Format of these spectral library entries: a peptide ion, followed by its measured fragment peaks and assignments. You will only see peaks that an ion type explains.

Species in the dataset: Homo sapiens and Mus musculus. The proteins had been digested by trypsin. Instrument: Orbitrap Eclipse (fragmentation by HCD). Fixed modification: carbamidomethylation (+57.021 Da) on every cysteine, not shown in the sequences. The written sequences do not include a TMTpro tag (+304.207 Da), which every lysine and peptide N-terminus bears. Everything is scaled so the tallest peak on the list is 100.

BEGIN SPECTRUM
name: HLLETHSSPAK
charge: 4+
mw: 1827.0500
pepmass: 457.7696
m/z                   relative abundance    label
141.102               9                     int(PA-CO)
169.097               4                     int(PA)
207.088               5                     int(HS-H2O)
211.119               6                     int(TH-CO)
221.640               25                    b1^2+
225.098               6                     int(HS)
239.114               8                     int(TH)
243.134               5                     int(LE)
278.182               17                    b2^2+
305.214               41                    whole tag
310.208               8                     y3^2+
334.724               7                     b3^2+
399.246               16                    b4^2+
414.278               26                    a1
440.764               9                     b5-H2O^2+
442.273               100                   b1
449.769               7                     b5^2+
451.320               81                    y1
522.357               47                    y2
527.362               4                     a2
552.809               4                     b7-H2O^2+
555.357               28                    b2
619.409               26                    y3
668.441               13                    b3
706.440               4                     y4
797.482               13                    b4
880.518               12                    b5-H2O
898.529               9                     b5
END SPECTRUM
Est. probability: 0.99

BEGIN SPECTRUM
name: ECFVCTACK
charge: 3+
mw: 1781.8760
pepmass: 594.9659
m/z                   relative abundance    label
120.081               42                    immonium F
234.091               3                     int(CT-CO)
244.075               5                     int(CT-H2O)
262.086               3                     int(CT)
297.666               3                     y2-NH3^2+
305.215               12                    whole tag
306.179               7                     y2^2+
315.112               4                     int(CTA-H2O)
333.123               1                     int(CTA)
406.262               3                     a1
434.257               30                    b1
451.320               46                    y1
566.293               13                    a2
611.351               49                    y2
682.388               20                    y3
713.361               38                    a3
723.346               2                     b3-H2O
741.356               100                   b3
783.435               11                    y4
812.430               10                    a4
840.424               29                    b4
943.466               7                     y5
972.460               2                     a5
1000.455              3                     b5
1083.492              2                     b6-H2O
END SPECTRUM
Est. probability: 0.99

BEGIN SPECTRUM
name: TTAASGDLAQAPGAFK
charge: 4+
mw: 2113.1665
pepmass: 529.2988
m/z                   relative abundance    label
120.081               34                    immonium F
145.061               5                     int(SG)
155.082               31                    int(PG)
159.077               3                     int(AS)
172.108               5                     int(AQ-CO)
185.129               4                     int(LA)
200.103               17                    int(AQ)
201.124               6                     int(DL-CO)
226.119               30                    int(APG)
229.119               4                     int(DL)
260.088               22                    int(SGD)
271.140               4                     int(AQA)
286.140               5                     int(GDL)
297.156               5                     int(QAP)
299.698               7                     y2^2+
305.215               15                    whole tag
313.187               4                     int(LAQ)
331.125               8                     int(ASGD)
406.263               20                    b1
412.254               21                    y5^2+
451.321               100                   y1
479.316               4                     a2
489.300               28                    b2-H2O
507.310               43                    b2
550.353               14                    a3
560.337               11                    b3-H2O
578.348               91                    b3
598.389               50                    y2
621.390               5                     a4
649.385               57                    b4
669.426               17                    y3
726.448               40                    y4
736.418               7                     b5
793.438               3                     b6
823.501               39                    y5
890.454               11                    b7-H2O
894.538               4                     y6
908.465               73                    b7
1021.549              6                     b8
1092.586              6                     b9
END SPECTRUM
Est. probability: 0.99